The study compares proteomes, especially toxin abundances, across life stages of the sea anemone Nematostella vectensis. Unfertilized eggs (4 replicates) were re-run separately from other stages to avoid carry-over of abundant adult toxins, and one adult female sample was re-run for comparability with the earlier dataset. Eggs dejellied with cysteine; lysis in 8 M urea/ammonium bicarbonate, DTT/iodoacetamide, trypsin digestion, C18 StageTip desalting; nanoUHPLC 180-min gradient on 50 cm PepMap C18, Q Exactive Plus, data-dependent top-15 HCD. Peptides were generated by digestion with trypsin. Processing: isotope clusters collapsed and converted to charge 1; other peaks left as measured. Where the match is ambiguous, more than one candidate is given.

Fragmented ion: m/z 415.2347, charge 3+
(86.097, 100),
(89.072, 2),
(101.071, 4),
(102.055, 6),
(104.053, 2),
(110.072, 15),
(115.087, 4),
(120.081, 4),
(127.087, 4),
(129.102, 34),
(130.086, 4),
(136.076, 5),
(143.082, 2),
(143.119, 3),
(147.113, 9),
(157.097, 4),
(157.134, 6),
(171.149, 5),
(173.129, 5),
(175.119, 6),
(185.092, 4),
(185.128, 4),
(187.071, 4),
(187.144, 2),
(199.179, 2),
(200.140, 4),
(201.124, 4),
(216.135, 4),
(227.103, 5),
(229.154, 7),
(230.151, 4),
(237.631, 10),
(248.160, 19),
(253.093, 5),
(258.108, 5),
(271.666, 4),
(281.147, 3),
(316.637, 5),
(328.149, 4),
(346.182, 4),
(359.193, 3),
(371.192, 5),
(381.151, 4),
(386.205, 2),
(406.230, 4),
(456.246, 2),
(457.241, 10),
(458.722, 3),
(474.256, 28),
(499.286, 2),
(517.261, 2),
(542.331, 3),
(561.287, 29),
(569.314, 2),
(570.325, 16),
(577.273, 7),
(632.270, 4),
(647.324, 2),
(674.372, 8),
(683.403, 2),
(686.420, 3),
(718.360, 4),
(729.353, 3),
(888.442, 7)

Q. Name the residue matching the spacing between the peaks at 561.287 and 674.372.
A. Gap 113.085: leucine or isoleucine (L/I), residue mass 113.084.

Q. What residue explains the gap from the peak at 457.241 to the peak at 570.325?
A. Peak-to-peak difference 113.084; matches leucine or isoleucine (L/I), residue mass 113.084.

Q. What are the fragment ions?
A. {"147.113": "y1 +K", "248.160": "y2 +T", "474.256": "y4 +PE", "237.631": "y4 2+", "561.287": "y5 +S", "281.147": "y5 2+", "674.372": "y6 +L", "200.140": "b2 +AK", "386.205": "b4 +GE", "457.241": "b5 +A", "570.325": "b6 +L", "683.403": "b7 +L", "129.102": "y1-H2O", "130.086": "y1-NH3", "230.151": "y2-H2O", "359.193": "y3-H2O", "456.246": "y4-H2O", "120.081": "b3-H2O 2+", "185.092": "b4-NH3 2+", "542.331": "a6", "157.134": "internal AL-CO", "173.129": "internal LS-CO", "185.128": "internal AL", "187.071": "internal GE", "201.124": "internal LS", "227.103": "internal PE", "258.108": "internal GEA", "328.149": "internal PET", "371.192": "internal GEAL", "86.097": "immonium L/I", "102.055": "immonium E"}

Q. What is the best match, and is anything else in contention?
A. AKGEALLSPETK
Certainty: very strong, 99%

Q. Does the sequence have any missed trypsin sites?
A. The number of missed sites is 1: after K2.

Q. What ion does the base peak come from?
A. That peak, m/z 86.097, is immonium L/I: the immonium ion of leucine or isoleucine.

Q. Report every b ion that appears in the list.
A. b2, b4, b5, b6 and b7.

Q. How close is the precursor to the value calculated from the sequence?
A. Theoretical m/z = 415.2346, thus error = +0.2 ppm.